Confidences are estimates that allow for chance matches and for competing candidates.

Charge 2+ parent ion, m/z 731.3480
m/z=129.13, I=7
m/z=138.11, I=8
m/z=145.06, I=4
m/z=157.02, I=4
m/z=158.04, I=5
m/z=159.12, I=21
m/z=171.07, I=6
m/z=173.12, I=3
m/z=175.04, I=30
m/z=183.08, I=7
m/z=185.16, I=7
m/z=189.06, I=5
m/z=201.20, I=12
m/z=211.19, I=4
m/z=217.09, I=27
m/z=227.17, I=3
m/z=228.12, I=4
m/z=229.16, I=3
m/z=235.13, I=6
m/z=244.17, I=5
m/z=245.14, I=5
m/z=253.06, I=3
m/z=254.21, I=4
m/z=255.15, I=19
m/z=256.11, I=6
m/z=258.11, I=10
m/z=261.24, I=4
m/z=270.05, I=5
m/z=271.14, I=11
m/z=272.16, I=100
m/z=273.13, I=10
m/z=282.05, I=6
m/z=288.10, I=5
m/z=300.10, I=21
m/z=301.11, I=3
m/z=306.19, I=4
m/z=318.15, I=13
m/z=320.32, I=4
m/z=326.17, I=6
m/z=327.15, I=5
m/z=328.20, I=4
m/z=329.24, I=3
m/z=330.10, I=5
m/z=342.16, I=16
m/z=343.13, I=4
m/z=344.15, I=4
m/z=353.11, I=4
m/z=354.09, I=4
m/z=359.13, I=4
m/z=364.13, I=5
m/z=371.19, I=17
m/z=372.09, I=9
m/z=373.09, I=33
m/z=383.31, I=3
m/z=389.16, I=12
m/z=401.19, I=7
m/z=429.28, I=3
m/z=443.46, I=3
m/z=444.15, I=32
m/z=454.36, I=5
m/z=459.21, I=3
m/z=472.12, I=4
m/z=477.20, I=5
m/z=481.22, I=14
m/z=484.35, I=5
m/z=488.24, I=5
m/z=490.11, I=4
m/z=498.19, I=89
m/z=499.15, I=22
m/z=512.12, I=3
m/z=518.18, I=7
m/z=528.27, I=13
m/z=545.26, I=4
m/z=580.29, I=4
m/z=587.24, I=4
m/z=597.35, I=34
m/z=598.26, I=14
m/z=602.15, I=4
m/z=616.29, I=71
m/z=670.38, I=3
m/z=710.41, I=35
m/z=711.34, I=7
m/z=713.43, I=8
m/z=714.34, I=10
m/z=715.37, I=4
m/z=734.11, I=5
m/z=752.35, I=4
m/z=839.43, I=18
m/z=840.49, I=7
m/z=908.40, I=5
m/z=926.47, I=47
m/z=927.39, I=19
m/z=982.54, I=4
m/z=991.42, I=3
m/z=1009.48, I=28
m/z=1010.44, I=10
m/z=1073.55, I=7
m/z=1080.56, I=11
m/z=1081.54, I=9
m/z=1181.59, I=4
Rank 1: TDTAM[Oxidation]SELVPEPR (very high)
Mods: oxidation on M5 | Formula: C60H100N16O24S | Theoretical neutral mass: 1460.6817 Da | Precursor error: -0.2 ppm | Bond coverage: 11 of 12 | Species: Rattus norvegicus | Observed mass: 1460.681 Da | Order not fixed by the main ion series: T1-D2
Assignments: y1 +R = 175.04; y2 +P = 272.16; y3 +E = 401.19; y4 +P = 498.19; y5 +V = 597.35; y6 +L = 710.41; y7 +E = 839.43; y8 +S = 926.47; y9 +M[Oxidation] = 1073.55; b2 +TD = 217.09; b3 +T = 318.15; b4 +A = 389.16; b7 +M[Oxidation]SE = 752.35; y1-NH3 = 158.04; y2-H2O = 254.21; y2-NH3 = 255.15; y4-NH3 = 481.22; y5-NH3 = 580.29; y8-H2O = 908.40; y9-H2O++ = 528.27; b3-H2O = 300.10; b4-H2O = 371.19; b5-H2O = 518.18; a2 = 189.06; y4 13C = 499.15; y5 13C = 598.26; y6 13C = 711.34; y7 13C = 840.49; y8 13C = 927.39

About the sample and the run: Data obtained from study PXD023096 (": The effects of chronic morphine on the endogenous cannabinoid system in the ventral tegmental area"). The sample was obtained from Rattus norvegicus. The sample: strain: Sprague Dawley; material: ventral tegmental area tissue; extract: RIPA lysate, SDS-PAGE in-gel trypsin digest. Data were collected on Orbitrap Fusion Lumos. Fragments were measured at unit resolution, so match them within 0.5 m/z.